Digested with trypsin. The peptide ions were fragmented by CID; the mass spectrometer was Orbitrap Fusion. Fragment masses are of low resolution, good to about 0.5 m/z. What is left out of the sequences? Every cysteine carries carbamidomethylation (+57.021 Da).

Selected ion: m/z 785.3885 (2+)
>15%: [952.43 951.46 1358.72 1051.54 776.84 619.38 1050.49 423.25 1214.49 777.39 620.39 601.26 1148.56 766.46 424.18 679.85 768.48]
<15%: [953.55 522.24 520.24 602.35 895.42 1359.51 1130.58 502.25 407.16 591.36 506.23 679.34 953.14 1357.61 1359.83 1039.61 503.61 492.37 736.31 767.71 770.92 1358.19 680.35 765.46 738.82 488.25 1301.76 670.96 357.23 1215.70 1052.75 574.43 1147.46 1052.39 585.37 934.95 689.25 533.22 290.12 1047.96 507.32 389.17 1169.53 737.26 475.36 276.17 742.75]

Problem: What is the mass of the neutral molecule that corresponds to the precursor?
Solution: 1568.762 Da, found by subtracting 1.00728 from the m/z and multiplying the difference by 2.

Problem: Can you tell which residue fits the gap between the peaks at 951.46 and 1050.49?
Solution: The spacing comes out at 99.03. That corresponds to valine (V), residue mass 99.07.

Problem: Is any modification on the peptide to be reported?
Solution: No, there is none to report.

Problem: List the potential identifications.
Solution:
#1 VIGSYVGENEVFEK - 0.99

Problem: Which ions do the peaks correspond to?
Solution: 951.46 [y8]; 776.84 [prec-18(2+)]; 619.38 [b6]; 1050.49 [y9]; 423.25 [y3]; 601.26 [b6-18]; 522.24 [y4]; 520.24 [b5]; 1130.58 [b11-17]; 502.25 [b5-18]; 591.36 [a6]; 679.34 [y12(2+)]; 1357.61 [y12]; 492.37 [a5]; 765.46 [y6]; 357.23 [b4]; 1147.46 [b11]; 276.17 [y2]

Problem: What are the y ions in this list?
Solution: y2, y3, y4, y6, y8, y9 and y12.

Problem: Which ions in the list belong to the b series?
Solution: b4, b5, b6 and b11.

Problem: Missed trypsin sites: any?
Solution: Zero missed sites.